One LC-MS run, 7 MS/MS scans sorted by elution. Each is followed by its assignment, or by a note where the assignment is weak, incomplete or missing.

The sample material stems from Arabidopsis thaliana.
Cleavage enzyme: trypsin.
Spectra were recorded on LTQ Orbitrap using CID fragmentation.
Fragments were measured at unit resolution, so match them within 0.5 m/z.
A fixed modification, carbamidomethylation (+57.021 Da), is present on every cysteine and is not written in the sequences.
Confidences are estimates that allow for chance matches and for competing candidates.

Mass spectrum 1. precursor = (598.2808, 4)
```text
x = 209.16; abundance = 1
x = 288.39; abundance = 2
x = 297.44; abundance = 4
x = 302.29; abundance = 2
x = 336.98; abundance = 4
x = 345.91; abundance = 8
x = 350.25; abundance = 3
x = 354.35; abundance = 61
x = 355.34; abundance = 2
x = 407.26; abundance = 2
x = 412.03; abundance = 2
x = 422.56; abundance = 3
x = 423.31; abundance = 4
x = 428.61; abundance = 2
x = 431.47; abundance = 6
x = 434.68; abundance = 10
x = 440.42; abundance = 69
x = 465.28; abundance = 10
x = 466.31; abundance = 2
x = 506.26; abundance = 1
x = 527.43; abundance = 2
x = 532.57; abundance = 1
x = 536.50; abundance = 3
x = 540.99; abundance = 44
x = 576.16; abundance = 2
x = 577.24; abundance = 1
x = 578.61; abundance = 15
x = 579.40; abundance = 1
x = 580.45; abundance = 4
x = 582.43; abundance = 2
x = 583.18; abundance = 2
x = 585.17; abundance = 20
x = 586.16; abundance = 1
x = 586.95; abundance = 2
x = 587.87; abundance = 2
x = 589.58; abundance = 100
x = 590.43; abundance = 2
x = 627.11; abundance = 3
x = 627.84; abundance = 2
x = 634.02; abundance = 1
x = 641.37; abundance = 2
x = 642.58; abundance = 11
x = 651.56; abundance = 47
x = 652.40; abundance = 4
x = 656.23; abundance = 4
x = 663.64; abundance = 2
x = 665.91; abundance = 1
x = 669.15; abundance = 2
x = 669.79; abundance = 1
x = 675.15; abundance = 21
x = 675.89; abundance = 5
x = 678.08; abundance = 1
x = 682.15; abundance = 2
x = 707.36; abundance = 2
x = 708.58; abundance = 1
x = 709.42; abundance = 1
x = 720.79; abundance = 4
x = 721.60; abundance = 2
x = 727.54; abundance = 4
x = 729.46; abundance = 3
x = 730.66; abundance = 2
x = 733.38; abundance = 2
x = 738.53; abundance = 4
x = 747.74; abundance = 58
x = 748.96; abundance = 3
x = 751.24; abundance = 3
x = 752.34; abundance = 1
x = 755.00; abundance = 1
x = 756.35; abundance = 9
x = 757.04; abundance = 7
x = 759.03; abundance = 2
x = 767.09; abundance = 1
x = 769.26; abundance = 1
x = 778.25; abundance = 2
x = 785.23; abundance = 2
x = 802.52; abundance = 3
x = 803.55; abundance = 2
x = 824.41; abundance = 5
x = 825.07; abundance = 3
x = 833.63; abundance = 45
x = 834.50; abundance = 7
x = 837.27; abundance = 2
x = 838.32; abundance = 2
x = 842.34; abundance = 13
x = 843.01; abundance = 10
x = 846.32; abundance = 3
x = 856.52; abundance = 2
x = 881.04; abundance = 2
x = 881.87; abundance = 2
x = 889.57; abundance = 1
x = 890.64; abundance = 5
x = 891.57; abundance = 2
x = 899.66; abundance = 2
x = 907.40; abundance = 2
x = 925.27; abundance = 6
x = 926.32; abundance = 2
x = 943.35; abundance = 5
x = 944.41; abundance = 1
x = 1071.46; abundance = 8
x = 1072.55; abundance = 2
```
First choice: ETHGSTSSSSKPPLDGN[Deamidated]NKGSSSK - 85% / ETHGSTSSSSKPPLDGNN[Deamidated]KGSSSK - 10%
The fragments leave the site open.
PTMs: deamidation on N17 | Bonds covered: 6 of 23
Peak assignments, assuming the first: y7++ 354.35; y13+++ 434.68; y9++ 440.42; y5 465.28; y5 isotope 466.31; b13++ or y13-H2O++ 642.58; y13++ 651.56; y21+++ 675.15; b15-H2O++ or b15-NH3++ 747.74; b15++ 756.35; y16++ 802.52; b17-H2O++ 833.63; b17++ 842.34; b10-H2O 943.35; b10-H2O isotope 944.41; b11-H2O or y22-H2O++ 1071.46

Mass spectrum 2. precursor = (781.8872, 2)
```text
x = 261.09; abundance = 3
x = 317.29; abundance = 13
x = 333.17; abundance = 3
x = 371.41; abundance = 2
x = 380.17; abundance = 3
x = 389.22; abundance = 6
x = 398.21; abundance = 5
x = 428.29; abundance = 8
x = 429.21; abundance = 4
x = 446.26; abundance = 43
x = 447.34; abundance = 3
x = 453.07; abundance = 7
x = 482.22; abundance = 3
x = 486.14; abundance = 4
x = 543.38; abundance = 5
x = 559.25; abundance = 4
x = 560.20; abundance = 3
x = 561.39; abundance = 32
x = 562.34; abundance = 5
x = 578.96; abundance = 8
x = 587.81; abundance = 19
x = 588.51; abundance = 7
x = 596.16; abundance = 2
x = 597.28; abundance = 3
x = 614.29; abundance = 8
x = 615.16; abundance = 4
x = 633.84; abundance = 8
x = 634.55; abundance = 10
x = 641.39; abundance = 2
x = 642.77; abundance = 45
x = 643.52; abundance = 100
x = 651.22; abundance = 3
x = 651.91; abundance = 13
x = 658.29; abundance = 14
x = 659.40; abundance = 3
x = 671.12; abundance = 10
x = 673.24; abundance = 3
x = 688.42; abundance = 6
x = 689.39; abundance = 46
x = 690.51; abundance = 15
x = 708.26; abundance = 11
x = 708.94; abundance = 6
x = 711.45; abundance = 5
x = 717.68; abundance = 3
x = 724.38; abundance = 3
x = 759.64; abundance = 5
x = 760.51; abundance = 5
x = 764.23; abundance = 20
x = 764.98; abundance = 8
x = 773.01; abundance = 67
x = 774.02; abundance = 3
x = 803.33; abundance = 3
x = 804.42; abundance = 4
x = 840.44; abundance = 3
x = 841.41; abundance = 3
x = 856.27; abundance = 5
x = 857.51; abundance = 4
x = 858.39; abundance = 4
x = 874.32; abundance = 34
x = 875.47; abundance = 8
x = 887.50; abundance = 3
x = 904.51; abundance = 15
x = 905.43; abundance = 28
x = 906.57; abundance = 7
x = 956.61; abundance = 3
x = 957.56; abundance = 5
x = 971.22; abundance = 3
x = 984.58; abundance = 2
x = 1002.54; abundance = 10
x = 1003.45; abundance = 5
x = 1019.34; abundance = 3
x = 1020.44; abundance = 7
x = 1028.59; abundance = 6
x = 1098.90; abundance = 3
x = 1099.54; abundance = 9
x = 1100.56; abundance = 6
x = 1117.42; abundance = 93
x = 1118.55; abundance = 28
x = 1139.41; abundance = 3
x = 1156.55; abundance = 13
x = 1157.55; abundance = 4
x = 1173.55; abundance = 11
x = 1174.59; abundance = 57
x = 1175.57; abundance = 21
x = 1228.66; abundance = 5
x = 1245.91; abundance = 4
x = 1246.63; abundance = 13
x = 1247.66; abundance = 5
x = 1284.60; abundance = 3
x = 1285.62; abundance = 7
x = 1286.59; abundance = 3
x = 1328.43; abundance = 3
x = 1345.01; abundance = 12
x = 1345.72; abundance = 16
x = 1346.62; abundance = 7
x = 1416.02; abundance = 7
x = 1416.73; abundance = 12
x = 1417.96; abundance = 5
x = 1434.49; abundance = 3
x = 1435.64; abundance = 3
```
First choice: FLQGPDTDKN[Deamidated]EVAK - 65%
Peak assignments: b2 261.09; y3 317.29; b3 389.22; b4-H2O or y4-H2O 428.29; y4 or b4 446.26; y5 561.39; y5 isotope 562.34; y11++ 587.81; b6-NH3 641.39; y12++ 651.91; b6 658.29; b6 isotope 659.40; y6 689.39; y6 isotope 690.51; y13++ 708.26; precursor-H2O++ 773.01; y7 804.42; b8 874.32; b8 isotope 875.47; y8-H2O 887.50; y8 905.43; y8 isotope 906.57; b9-H2O 984.58; b9 1002.54; y9 1020.44; b10-H2O or y10-H2O 1099.54; y10 1117.42; y10 isotope 1118.55; y11-H2O 1156.55; y11 1174.59; y11 isotope 1175.57; b11-H2O 1228.66; b11 1246.63; b11 isotope 1247.66; y12-H2O 1284.60; y12-NH3 1285.62; y12-NH3 isotope 1286.59; b12 1345.72; b12 isotope 1346.62; b13 1416.73

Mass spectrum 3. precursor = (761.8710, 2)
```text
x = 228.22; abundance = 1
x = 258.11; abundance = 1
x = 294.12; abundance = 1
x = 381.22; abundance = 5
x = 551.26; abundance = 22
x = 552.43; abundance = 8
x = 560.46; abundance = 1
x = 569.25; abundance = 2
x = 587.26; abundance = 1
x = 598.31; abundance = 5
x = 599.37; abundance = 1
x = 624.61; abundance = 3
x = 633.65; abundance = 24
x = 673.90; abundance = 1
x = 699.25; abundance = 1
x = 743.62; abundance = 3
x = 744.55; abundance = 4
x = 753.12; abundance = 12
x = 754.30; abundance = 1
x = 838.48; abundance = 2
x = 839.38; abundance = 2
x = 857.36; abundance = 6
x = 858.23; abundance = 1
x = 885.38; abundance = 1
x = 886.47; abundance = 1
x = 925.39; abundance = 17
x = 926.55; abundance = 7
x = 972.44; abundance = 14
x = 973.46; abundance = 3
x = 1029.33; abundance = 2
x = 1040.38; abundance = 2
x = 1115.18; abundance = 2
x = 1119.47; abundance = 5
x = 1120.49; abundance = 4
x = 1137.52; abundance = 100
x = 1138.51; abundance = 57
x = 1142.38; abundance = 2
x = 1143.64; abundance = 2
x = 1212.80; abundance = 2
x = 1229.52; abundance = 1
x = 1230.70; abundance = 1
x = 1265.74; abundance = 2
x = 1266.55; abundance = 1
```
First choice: SAVKPDSGDDGISFK - 99%
PTMs: none | Bonds covered: 9 of 14
Peak assignments: b3 258.11; y3 381.22; y5 551.26; y5 isotope 552.43; y11++ 569.25; b6 598.31; b6 isotope 599.37; y12++ 633.65; precursor-H2O++ 753.12; y8 838.48; b9-H2O 839.38; b9 857.36; b9 isotope 858.23; y9 925.39; y9 isotope 926.55; b10 972.44; b10 isotope 973.46; y10 1040.38; y11-H2O 1119.47; y11 1137.52; y11 isotope 1138.51; b13 1229.52

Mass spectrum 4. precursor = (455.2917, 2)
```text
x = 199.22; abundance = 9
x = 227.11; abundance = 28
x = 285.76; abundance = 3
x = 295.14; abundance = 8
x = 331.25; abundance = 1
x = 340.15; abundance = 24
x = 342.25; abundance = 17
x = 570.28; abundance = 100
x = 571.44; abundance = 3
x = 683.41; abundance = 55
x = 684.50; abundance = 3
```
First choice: LIIPAAPSK - 85%
PTMs: none | Bonds covered: 3 of 8
Peak assignments: a2 199.22; b2 227.11; y6++ 285.76; y3 331.25; b3 340.15; y7++ 342.25; y6 570.28; y6 isotope 571.44; y7 683.41; y7 isotope 684.50

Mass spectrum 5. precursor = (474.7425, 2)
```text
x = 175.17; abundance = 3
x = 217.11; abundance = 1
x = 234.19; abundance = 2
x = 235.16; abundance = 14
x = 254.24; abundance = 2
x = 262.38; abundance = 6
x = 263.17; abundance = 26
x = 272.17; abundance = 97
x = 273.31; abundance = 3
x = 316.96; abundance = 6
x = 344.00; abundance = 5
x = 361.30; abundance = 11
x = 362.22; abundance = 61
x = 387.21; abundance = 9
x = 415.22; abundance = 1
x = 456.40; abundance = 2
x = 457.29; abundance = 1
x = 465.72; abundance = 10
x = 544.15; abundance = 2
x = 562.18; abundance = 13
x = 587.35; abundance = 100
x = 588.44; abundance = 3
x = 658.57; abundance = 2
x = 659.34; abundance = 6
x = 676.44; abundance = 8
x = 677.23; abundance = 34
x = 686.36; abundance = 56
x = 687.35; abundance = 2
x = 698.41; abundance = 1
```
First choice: N[Deamidated]FVISDPR - 98%
PTMs: deamidation on N1 | Bonds covered: 5 of 7
Peak assignments: y1 175.17; a2 235.16; b2 263.17; y2 272.17; b3 362.22; y3 387.21; precursor-H2O++ 465.72; b5-H2O 544.15; b5 562.18; y5 587.35; y5 isotope 588.44; b6-H2O 659.34; b6 677.23; y6 686.36; y6 isotope 687.35

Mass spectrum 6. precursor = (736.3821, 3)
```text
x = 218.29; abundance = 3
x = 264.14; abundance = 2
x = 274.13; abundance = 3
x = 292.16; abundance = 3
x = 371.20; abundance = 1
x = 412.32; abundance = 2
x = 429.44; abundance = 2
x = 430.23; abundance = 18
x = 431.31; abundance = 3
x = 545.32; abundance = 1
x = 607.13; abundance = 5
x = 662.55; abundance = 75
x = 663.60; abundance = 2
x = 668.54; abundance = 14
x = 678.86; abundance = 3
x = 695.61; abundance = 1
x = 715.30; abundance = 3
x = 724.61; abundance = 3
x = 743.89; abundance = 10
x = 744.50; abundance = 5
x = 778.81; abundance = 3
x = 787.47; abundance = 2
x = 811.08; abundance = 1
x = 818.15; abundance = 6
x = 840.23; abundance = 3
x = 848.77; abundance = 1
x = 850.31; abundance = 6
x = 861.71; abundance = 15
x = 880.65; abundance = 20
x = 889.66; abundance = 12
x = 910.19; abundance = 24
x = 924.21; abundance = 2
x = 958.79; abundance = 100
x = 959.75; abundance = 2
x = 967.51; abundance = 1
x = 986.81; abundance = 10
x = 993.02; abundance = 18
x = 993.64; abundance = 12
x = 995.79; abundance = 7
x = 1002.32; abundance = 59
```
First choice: GM[Oxidation]SPPPLDAPLSIIEKDPN[Deamidated]AK - 85%
PTMs: oxidation on M2 and deamidation on N19 | Bonds covered: 6 of 20
Peak assignments: y2 218.29; b3-H2O 274.13; b3 292.16; y4 430.23; y4 isotope 431.31; y17+++ 607.13; y19-H2O+++ 662.55; y19+++ 668.54; y16++ 861.71; b17-H2O++ 880.65; b17++ 889.66; y17++ 910.19; y18++ 958.79; y19-H2O++ 993.02; b19++ 995.79; y19++ 1002.32

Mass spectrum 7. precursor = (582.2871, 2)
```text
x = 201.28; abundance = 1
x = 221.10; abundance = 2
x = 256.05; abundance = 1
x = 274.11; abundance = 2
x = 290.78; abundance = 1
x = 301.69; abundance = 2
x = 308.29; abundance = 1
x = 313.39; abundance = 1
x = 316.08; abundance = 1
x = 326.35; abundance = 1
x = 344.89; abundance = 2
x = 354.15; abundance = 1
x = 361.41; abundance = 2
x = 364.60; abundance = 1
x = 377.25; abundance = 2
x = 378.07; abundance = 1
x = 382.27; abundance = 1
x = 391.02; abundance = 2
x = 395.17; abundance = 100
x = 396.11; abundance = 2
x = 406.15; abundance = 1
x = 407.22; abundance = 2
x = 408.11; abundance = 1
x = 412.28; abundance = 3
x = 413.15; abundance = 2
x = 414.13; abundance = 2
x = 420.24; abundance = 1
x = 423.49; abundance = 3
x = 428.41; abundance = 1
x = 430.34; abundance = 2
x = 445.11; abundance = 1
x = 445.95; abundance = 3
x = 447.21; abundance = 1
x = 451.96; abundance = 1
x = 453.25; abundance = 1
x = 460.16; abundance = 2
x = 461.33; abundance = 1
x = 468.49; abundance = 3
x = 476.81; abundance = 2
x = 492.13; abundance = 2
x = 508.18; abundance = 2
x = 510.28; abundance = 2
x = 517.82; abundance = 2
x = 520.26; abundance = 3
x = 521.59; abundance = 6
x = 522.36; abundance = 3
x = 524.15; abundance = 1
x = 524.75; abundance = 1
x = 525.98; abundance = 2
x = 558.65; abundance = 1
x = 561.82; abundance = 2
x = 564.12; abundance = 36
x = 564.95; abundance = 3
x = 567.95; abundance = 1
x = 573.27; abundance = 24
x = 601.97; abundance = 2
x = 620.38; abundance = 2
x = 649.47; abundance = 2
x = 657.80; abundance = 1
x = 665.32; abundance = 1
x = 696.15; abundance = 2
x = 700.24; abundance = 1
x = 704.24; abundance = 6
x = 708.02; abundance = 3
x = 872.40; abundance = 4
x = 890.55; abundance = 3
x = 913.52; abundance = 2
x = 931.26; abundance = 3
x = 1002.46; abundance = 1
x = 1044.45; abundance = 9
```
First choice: DGTPFWNLLT - 60%
Peak assignments: y4 460.16; precursor-H2O++ 573.27; b6 704.24; y7-H2O 872.40; y7 890.55; b8 931.26; b9 1044.45